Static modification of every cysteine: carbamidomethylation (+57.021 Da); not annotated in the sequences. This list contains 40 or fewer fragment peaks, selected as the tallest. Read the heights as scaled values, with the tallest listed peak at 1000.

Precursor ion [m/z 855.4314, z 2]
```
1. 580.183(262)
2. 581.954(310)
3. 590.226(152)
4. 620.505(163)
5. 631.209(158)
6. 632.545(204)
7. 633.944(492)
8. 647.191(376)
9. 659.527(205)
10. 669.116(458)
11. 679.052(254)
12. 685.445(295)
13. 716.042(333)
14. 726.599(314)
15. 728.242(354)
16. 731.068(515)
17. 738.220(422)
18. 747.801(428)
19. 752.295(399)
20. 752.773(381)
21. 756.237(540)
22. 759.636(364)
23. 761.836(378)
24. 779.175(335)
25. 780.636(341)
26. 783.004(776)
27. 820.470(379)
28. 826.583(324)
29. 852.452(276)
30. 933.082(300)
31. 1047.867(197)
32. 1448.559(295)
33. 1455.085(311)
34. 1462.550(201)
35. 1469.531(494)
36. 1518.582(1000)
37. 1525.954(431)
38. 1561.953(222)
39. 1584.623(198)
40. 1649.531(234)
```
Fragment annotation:
* 820.470 = y7
Peptide call: FRENVEDVFREAAK (confidence 60%)
Observed mass: 1708.848 Da

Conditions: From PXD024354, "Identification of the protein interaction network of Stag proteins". This sample is of Homo sapiens origin. Conditions of this sample: strain: HCT116 RAD21-mAID-mClover OsTIR1; material: chromatin-bound protein immunoprecipitate. Digestion enzyme: trypsin. Instrument for these spectra: Q Exactive. These are deconvoluted peaks, so an ion of higher charge, the precursor included, can appear at its 1+ m/z.